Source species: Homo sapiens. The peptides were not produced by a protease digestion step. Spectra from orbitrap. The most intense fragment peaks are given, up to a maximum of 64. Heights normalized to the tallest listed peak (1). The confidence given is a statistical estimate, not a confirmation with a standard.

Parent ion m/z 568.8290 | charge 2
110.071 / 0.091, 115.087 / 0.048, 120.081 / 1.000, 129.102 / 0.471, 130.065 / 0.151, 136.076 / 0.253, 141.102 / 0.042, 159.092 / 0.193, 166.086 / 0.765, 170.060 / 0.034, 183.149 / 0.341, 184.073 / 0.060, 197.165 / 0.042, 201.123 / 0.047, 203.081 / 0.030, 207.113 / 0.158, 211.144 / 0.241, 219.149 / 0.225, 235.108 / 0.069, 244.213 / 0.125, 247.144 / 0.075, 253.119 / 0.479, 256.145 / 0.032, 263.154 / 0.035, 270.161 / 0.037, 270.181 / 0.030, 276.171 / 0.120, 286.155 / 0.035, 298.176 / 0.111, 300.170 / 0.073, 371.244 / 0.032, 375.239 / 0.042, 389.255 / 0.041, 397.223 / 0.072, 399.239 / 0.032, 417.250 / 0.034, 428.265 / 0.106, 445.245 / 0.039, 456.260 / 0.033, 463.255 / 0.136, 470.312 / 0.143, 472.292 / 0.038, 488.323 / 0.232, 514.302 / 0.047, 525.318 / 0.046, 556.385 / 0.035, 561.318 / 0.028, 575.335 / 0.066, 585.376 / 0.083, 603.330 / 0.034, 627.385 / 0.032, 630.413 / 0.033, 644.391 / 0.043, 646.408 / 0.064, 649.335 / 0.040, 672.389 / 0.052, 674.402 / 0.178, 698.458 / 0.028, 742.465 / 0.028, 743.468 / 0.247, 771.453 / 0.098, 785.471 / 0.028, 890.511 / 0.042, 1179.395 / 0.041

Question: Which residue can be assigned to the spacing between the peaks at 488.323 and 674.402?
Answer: The residue mass of tryptophan (W) is 186.079, which matches the gap of 186.079.

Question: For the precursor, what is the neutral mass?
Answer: 1135.643 Da; that is (m/z − 1.00728) times 2.

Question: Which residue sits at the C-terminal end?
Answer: F (phenylalanine).

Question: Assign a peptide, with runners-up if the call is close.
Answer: VFKLWPLSF (firm, 99%)

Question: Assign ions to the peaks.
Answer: 120.081 (immonium F) | 159.092 (immonium W) | 166.086 (y1) | 183.149 (internal PL-CO) | 201.123 (internal LS) | 211.144 (internal PL) | 219.149 (a2) | 235.108 (y2-H2O) | 247.144 (b2) | 253.119 (y2) | 276.171 (internal FK) | 298.176 (internal PLS) | 300.170 (internal LW) | 375.239 (b3) | 389.255 (internal FKL) | 397.223 (internal LWP) | 428.265 (internal KLW) | 445.245 (y4-H2O) | 463.255 (y4) | 470.312 (b4-H2O) | 488.323 (b4) | 525.318 (internal KLWP) | 575.335 (internal FKLW) | 646.408 (a5) | 649.335 (y5) | 674.402 (b5) | 771.453 (b6) | 890.511 (y7)

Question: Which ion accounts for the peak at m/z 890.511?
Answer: That peak, m/z 890.511, is y7: the last 7 residues (KLWPLSF), charge 1+.

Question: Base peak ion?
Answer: The signal at m/z 120.081 corresponds to immonium F, namely the immonium ion of phenylalanine.